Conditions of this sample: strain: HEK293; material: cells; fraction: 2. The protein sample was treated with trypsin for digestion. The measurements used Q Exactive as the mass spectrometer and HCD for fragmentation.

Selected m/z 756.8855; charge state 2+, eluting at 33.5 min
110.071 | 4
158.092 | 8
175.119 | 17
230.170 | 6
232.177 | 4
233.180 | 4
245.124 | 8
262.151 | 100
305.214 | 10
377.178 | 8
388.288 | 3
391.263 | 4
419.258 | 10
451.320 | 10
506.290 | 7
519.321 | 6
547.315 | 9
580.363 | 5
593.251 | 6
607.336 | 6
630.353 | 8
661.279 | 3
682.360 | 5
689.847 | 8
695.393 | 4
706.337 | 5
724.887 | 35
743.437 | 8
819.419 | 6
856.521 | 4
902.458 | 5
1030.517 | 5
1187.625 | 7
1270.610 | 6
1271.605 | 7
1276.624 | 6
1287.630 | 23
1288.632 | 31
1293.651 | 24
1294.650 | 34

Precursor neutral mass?
It comes to 1511.756 Da, via (m/z − 1.00728) × 2.

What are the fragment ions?
175.119  y1
262.151  y2
377.178  y3
593.251  y5
706.337  y6
819.419  y7
419.258  b1
547.315  b2
158.092  y1-NH3
245.124  y2-NH3
902.458  y8-CH4SO
1030.517  y9-CH4SO
630.353  b3-CH4SO
743.437  b4-CH4SO
856.521  b5-CH4SO
1187.625  b8-CH4SO
391.263  a1
519.321  a2
724.887  p-CH4SO++
305.214  cleaved tag

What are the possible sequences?
(tmtpro)-NQM(ox)LISEDSR
Confidence: near certain, 99%
Next best: none